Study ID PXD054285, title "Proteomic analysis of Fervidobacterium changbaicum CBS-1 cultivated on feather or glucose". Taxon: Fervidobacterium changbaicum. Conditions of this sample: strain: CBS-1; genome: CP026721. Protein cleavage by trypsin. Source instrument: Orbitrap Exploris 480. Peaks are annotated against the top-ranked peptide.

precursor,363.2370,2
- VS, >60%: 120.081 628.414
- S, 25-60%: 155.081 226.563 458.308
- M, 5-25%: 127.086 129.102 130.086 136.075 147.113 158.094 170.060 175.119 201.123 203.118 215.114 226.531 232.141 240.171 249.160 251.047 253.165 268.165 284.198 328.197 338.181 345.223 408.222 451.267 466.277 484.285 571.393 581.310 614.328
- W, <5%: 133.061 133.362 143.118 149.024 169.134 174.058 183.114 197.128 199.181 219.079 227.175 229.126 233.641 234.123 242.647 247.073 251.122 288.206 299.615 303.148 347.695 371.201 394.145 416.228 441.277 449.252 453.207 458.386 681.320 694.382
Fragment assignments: 175.119 y1; 232.141 y2; 345.223 y3; 458.308 y4; 571.393 y5; 628.414 y6; 155.081 b2; 268.165 b3; 158.094 y1-NH3; 215.114 y2-NH3; 328.197 y3-NH3; 441.277 y4-NH3; 127.086 a2; 240.171 a3; 199.181 internal IL-CO; 227.175 internal IL; 284.198 internal GIL
Peptide matches:
* PGILIGR (99%)
PTMs: none; Molecular formula: C33H60N10O8; Theoretical neutral mass: 724.4596 Da; Bonds covered: 6 of 6; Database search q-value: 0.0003; Protein: Small ribosomal subunit protein uS3 (rpsC, A0ABX5QRH3); Position in protein: 73-79; Species: Fervidobacterium changbaicum; Measured neutral mass: 724.459 Da